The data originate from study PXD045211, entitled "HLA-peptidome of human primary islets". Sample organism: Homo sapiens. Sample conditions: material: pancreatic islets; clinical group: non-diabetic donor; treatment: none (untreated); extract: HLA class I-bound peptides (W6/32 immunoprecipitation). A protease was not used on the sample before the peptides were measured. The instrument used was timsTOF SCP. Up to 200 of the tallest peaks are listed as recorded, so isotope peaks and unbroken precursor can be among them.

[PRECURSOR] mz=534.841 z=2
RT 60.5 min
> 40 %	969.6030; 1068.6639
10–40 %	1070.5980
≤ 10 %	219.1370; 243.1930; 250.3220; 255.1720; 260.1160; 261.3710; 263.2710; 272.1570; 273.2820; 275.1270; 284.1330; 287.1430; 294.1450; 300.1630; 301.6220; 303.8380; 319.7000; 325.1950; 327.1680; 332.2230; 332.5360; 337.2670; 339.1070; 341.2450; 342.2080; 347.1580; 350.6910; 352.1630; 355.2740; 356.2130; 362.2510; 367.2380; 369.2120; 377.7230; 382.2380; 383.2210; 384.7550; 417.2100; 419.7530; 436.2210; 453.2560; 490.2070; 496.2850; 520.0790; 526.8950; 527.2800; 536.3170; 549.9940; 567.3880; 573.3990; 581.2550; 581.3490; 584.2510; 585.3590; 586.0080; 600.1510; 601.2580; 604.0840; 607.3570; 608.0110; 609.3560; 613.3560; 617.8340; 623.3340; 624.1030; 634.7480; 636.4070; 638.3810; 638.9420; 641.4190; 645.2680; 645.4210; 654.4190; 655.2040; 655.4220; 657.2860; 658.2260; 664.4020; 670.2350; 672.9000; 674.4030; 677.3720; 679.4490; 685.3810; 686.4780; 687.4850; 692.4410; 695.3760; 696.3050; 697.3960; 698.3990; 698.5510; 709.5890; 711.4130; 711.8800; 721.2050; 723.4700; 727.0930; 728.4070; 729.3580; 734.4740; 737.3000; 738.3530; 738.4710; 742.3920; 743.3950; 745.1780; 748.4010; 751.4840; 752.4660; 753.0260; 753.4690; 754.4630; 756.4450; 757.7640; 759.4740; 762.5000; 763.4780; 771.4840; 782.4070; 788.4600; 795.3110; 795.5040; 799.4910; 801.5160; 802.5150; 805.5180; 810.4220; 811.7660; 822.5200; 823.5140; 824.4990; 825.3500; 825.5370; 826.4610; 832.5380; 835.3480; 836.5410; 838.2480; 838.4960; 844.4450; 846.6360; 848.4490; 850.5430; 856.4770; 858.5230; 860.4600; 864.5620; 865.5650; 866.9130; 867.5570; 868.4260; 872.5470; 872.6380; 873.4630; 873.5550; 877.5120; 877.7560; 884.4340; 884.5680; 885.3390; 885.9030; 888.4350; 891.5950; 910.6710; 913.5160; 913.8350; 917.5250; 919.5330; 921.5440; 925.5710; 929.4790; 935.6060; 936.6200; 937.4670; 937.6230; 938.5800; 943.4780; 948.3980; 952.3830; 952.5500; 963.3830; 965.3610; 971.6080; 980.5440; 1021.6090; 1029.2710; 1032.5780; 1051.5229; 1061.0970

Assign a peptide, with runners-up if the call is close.
- VPADLLKLSL | firm, 99%

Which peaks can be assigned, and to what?
219.1370 (y2); 332.2230 (y3); 573.3990 (y5); 686.4780 (y6); 801.5160 (y7); 872.5470 (y8); 969.6030 (y9); 496.2850 (b5); 609.3560 (b6); 850.5430 (b8); 952.5500 (y9-NH3); 832.5380 (b8-H2O); 919.5330 (b9-H2O); 1068.6639 (p); 342.2080 (DLL internal); 355.2740 (LLK internal); 638.3810 (PADLLK internal); 687.4850 (y6 13C); 802.5150 (y7 13C); 873.5550 (y8 13C)

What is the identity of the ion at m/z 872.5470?
m/z 872.5470 is assigned as y8, that is, the last 8 residues (ADLLKLSL), charge 1+.

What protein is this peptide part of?
Aspartyl/asparaginyl beta-hydroxylase (ASPH, Q12797), residues 414 to 423.

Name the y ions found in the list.
y2, y3, y5, y6, y7, y8 and y9.

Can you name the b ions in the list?
b5, b6 and b8.